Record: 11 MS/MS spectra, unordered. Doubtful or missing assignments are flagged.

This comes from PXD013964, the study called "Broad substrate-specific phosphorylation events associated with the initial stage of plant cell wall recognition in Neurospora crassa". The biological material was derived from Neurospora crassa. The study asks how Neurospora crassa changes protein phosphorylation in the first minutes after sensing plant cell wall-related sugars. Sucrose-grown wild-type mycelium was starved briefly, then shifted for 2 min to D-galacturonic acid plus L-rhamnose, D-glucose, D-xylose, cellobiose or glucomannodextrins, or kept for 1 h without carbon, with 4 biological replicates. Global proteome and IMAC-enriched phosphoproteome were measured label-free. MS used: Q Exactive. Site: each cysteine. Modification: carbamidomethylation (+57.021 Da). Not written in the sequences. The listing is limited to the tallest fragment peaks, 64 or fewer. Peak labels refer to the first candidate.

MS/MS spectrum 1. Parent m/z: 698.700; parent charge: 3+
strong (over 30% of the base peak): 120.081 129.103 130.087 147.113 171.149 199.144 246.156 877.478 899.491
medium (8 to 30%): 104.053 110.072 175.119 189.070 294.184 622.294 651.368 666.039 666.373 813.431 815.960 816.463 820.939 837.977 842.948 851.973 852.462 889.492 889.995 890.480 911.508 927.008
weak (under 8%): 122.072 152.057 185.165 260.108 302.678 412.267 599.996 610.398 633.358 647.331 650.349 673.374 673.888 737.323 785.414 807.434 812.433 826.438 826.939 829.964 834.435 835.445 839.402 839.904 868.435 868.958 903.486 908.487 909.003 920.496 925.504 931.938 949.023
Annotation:
m/z 147.113: y1 +K
m/z 294.184: y2 +F
m/z 650.349: y6
m/z 920.496: y9 +GGR
m/z 199.144: b2 +VV
m/z 610.398: b6
m/z 129.103: y1-H2O
m/z 130.087: y1-NH3
m/z 807.434: y16-H3PO4++
m/z 842.948: y17-H3PO4++
m/z 899.491: y18-H3PO4++
m/z 949.023: y19-H3PO4++
m/z 673.888: b14-H3PO4++
m/z 816.463: b17-H3PO4++
m/z 851.973: b18-H3PO4++
m/z 925.504: b19-H3PO4++
m/z 171.149: a2
m/z 666.039: prec-H3PO4+++
m/z 412.267: int. IAAR
m/z 120.081: imm F
m/z 666.373: prec-H3PO4+++ isotope
m/z 852.462: b18-H3PO4++ isotope
Call: VVIAARPTS[+79.9663]AQGGRPTSAFK
How sure: likely, 75%
Alternative assignments: VVIAARPT[+79.9663]SAQGGRPTSAFK - unlikely, 20%
Too few site-determining ions to place the modification firmly.

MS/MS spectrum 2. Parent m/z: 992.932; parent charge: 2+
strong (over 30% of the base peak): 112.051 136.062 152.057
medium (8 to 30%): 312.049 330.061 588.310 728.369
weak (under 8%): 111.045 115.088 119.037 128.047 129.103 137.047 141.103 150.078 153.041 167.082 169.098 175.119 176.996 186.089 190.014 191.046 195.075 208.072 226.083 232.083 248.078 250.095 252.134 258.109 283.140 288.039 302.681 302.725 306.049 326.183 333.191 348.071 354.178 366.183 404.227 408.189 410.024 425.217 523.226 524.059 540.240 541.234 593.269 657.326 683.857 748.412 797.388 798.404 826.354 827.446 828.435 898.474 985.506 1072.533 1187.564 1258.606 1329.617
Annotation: nothing assigned
Call: unknown

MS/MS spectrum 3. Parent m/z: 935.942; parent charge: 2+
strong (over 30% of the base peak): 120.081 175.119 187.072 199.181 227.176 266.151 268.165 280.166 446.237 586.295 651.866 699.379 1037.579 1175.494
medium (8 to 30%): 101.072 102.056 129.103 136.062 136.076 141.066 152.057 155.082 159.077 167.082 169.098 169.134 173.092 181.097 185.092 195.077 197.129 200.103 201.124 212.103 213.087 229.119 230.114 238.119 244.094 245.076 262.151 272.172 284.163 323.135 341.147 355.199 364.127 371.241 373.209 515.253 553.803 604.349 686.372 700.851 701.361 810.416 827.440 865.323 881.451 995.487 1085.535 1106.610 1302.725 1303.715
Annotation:
m/z 175.119: y1 +R
m/z 262.151: y2 +S
m/z 446.237: y4 +PS
m/z 173.092: b2 +AT
m/z 373.209: b4 +LS
m/z 586.295: y6-H3PO4
m/z 699.379: y7-H3PO4
m/z 827.440: y8-H3PO4
m/z 1037.579: y10-H3PO4
m/z 700.851: y13-H3PO4++
m/z 155.082: b2-H2O
m/z 268.165: b3-H2O
m/z 355.199: b4-H2O
m/z 266.151: int. SPV-H2O
m/z 284.163: int. SPV
m/z 364.127: int. PVS[+79.9663]
m/z 101.072: imm Q
m/z 701.361: y13-H3PO4++ isotope
Call: ATLSPVS[+79.9663]PIQIAS[+79.9663]PSSR
How sure: probable, 95%
Chemical formula: C74H129N21O31P2; Monoisotopic mass: 1869.8639 Da

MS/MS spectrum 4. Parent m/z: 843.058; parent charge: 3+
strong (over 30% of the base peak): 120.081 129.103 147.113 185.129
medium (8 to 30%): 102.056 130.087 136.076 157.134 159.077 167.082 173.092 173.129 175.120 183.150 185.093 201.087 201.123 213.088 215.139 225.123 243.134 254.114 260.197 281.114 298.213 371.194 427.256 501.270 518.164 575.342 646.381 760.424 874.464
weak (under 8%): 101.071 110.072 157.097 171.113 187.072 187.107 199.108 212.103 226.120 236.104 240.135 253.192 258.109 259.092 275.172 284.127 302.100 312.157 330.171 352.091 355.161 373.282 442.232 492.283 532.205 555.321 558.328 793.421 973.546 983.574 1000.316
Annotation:
m/z 147.113: y1 +K
m/z 260.197: y2 +I
m/z 373.282: y3 +L
m/z 575.342: y5 +SD
m/z 646.381: y6 +A
m/z 760.424: y7 +N
m/z 874.464: y8 +N
m/z 185.129: b2 +AL
m/z 298.213: b3 +L
m/z 427.256: b4 +E
m/z 555.321: b5 +Q
m/z 129.103: y1-H2O
m/z 130.087: y1-NH3
m/z 157.134: a2
m/z 302.100: int. DAD
m/z 352.091: int. PSS[+79.9663]
m/z 355.161: int. EQP
m/z 371.194: int. LEQ
m/z 101.071: imm Q
m/z 102.056: imm E
m/z 136.076: imm Y
Call: ALLEQPSS[+79.9663]PSYDADVNNASDLIK
How sure: possible, 60%
Alternative assignments: ALLEQPSSPS[+79.9663]YDADVNNASDLIK - unlikely, 20%; ALLEQPS[+79.9663]SPSYDADVNNASDLIK - unlikely, 20%
Too few site-determining ions to place the modification firmly.

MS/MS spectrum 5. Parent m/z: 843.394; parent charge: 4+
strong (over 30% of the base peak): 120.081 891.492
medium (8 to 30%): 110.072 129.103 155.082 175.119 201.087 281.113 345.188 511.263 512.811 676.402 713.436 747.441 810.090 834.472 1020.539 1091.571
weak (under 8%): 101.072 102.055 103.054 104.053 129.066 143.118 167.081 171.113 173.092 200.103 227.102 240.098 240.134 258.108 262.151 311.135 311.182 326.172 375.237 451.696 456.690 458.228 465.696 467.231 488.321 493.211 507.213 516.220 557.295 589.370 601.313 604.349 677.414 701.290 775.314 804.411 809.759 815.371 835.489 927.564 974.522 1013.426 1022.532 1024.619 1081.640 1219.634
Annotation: nothing assigned
Call: unknown

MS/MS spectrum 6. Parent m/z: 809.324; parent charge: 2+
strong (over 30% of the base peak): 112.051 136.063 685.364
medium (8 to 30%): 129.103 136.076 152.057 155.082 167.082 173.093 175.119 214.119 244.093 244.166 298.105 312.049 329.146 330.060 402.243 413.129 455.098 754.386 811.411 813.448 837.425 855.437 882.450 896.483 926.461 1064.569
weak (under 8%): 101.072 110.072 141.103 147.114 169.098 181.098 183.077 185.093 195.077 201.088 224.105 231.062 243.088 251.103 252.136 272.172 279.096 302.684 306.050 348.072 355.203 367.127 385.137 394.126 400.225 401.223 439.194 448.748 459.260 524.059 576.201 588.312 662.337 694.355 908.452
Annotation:
m/z 175.119: y1 +R
m/z 402.243: y3 +NI
m/z 588.312: y5 +GE
m/z 685.364: y6 +P
m/z 201.088: b2 +EA
m/z 754.386: y7-H3PO4
m/z 855.437: y8-H3PO4
m/z 183.077: b2-H2O
m/z 298.105: b3-H2O
m/z 413.129: b4-H2O
m/z 173.093: a2
m/z 394.126: int. DDY
m/z 136.076: imm Y
Call: EADDYATS[+79.9663]PGENIR
How sure: probable, 95%
Chemical formula: C63H97N18O30P; Monoisotopic mass: 1616.6356 Da

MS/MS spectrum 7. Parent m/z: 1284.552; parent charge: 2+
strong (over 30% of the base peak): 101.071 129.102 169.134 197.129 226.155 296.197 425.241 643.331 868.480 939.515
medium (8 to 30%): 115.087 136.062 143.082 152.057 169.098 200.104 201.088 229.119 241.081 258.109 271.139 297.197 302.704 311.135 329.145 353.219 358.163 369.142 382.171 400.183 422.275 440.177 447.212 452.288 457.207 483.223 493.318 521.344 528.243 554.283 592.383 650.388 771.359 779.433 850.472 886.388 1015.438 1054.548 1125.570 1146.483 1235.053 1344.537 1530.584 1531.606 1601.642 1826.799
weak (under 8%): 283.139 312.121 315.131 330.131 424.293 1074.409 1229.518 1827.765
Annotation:
m/z 447.212: y4
m/z 643.331: y6 +PV
m/z 868.480: y8 +PK
m/z 939.515: y9 +A
m/z 1054.548: y10 +D
m/z 1125.570: y11 +A
m/z 143.082: b2 +AA
m/z 271.139: b3 +Q
m/z 400.183: b4 +E
m/z 457.207: b5 +G
m/z 528.243: b6 +A
m/z 771.359: b8 +KD
m/z 886.388: b9 +D
m/z 1015.438: b10 +E
m/z 1146.483: b11 +M
m/z 201.088: y2-H2O
m/z 330.131: y3-H2O
m/z 850.472: y8-H2O
m/z 382.171: b4-H2O
m/z 440.177: b5-NH3
m/z 1229.518: b12-H3PO4
m/z 1344.537: b13-H3PO4
m/z 1530.584: b15-H3PO4
m/z 1601.642: b16-H3PO4
m/z 1826.799: b18-H3PO4
m/z 115.087: a2
m/z 1235.053: prec-H3PO4++
m/z 258.109: int. EGA
m/z 296.197: int. PVV
m/z 297.197: int. APK
m/z 311.135: int. AQE-H2O
m/z 315.131: int. QEG
m/z 329.145: int. AQE
m/z 358.163: int. VEE
m/z 422.275: int. PKPV
m/z 424.293: int. KPVV
m/z 425.241: int. PVVE
m/z 521.344: int. PKPVV
m/z 554.283: int. PVVEE
m/z 650.388: int. PKPVVE
m/z 101.071: imm Q
m/z 1531.606: b15-H3PO4 isotope
Call: AAQEGAKDDEMT[+79.9663]DADAPKPVVEEA at M+1
How sure: confident, 99%
Chemical formula: C102H164N27O46PS; Monoisotopic mass: 2566.0782 Da

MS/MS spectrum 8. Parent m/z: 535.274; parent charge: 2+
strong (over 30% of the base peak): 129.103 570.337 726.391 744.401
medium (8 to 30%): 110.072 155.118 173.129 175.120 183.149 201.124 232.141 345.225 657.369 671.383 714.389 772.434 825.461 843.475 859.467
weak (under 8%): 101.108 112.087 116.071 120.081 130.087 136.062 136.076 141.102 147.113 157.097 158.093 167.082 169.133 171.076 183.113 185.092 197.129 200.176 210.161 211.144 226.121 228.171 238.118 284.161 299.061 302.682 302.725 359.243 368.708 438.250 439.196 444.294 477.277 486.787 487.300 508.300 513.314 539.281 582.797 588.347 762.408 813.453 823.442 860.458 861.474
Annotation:
m/z 175.120: y1 +R
m/z 359.243: y3 +AL
m/z 487.300: y4 +Q
m/z 588.347: y5 +T
m/z 228.171: b2 +KV
m/z 158.093: y1-NH3
m/z 570.337: y5-H2O
m/z 657.369: y6-H3PO4
m/z 744.401: y7-H3PO4
m/z 843.475: y8-H3PO4
m/z 210.161: b2-H2O
m/z 211.144: b2-NH3
m/z 101.108: a1
m/z 200.176: a2
m/z 112.087: imm R-NH3
Call: KVSS[+79.9663]TQALR
How sure: likely, 70%
Alternative assignments: KVS[+79.9663]STQALR - unlikely, 15%; KVSST[+79.9663]QALR - unlikely, 10%
Too few site-determining ions to place the modification firmly.

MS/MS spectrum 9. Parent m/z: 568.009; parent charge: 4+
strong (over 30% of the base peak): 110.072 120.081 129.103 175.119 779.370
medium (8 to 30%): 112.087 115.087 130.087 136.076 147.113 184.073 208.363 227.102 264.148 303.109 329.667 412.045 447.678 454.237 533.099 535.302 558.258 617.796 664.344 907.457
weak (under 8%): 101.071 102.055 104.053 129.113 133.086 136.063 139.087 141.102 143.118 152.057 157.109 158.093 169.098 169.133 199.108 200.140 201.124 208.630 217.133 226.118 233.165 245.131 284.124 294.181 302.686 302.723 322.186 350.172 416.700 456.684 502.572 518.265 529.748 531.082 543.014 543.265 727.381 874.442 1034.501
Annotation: nothing assigned
Call: unidentified

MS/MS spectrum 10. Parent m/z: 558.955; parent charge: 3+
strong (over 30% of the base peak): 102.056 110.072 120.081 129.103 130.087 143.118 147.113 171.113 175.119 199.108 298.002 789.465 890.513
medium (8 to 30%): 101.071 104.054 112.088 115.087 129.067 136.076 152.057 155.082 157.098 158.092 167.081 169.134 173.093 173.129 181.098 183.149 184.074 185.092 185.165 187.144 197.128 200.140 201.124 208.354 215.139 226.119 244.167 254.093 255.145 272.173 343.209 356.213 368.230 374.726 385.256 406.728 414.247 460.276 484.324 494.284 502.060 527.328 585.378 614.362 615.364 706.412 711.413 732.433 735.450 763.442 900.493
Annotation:
m/z 175.119: y1 +R
m/z 272.173: y2 +P
m/z 343.209: y3 +A
m/z 414.247: y4 +A
m/z 527.328: y5 +L
m/z 614.362: y6 +S
m/z 711.413: y7 +P
m/z 356.213: y7++
m/z 171.113: b2 +GI
m/z 158.092: y1-NH3
m/z 255.145: y2-NH3
m/z 143.118: a2
m/z 102.056: imm E
m/z 112.088: imm R-NH3
Call: GIESLLS[+79.9663]PSPSLAAPR
How sure: likely, 65%
Alternative assignments: GIESLLSPS[+79.9663]PSLAAPR - unlikely, 20%; GIES[+79.9663]LLSPSPSLAAPR - unlikely, 10%
Too few site-determining ions to place the modification firmly.

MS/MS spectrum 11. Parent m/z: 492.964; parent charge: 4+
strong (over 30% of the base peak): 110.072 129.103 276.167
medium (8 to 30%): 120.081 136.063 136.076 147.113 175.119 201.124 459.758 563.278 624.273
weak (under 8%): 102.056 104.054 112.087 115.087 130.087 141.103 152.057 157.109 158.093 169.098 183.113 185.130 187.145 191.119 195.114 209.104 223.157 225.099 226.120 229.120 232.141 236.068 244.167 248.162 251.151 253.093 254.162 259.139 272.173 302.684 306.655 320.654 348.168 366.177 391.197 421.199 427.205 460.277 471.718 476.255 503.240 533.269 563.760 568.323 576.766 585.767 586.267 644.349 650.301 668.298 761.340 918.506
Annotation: nothing assigned
Call: no peptide assigned